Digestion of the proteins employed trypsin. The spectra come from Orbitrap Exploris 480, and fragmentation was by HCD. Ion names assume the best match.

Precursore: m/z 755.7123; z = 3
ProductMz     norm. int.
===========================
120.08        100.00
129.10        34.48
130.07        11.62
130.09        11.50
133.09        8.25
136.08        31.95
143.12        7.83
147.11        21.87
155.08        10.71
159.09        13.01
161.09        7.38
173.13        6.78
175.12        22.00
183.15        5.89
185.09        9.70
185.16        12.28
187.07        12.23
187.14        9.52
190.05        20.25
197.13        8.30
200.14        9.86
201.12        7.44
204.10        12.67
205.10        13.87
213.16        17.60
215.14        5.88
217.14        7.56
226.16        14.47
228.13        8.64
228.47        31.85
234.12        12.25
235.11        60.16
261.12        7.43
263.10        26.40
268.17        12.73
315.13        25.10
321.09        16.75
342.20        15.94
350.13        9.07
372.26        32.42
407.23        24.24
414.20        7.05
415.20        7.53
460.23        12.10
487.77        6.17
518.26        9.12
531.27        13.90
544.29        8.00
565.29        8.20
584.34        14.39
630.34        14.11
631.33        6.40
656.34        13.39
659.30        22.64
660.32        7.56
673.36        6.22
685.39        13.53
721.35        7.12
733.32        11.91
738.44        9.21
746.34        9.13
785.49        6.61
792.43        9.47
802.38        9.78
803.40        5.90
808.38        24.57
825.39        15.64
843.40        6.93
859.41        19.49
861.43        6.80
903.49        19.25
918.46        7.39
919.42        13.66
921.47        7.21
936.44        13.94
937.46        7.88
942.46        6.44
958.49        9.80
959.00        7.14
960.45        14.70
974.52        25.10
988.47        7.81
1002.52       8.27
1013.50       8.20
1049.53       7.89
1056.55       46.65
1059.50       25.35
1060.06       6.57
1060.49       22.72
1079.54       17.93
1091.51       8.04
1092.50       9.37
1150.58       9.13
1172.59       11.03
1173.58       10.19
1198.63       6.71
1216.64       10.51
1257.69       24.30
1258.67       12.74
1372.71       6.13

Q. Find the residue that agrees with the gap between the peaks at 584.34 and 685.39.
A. The gap is 101.05, which matches threonine (T), residue mass 101.05.

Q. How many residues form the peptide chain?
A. 21 residues.

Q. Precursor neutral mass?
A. Using (m/z − 1.00728) × 3, the mass is 2264.115 Da.

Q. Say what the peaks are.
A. y1 +K (147.11) | y3 +PK (372.26) | y5 +PD (584.34) | y6 +T (685.39) | y8 +FA (903.49) | y9 +A (974.52) | y9^2 (487.77) | y12 +PSV (1257.69) | y13 +D (1372.71) | y18^2 (958.49) | b2 +DF (263.10) | b3 +S (350.13) | y1-H2O (129.10) | y1-NH3 (130.09) | b7-H2O (746.34) | a2 (235.11) | PGL internal (268.17) | PGLFED internal (659.30) | immonium F (120.08)

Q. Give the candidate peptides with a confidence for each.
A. DFSPGLFEDPSVAFATPDPKK [fairly confident]
Probable second peptide in the scan: FGLNIDRWLTIQSGEQPYK/3 at m/z 755.73, with b2 (205.10) | y3 (407.23) | y6 (721.35) | y7 (808.38) | y8 (936.44) | b8 (1002.52) | b10 (1216.64)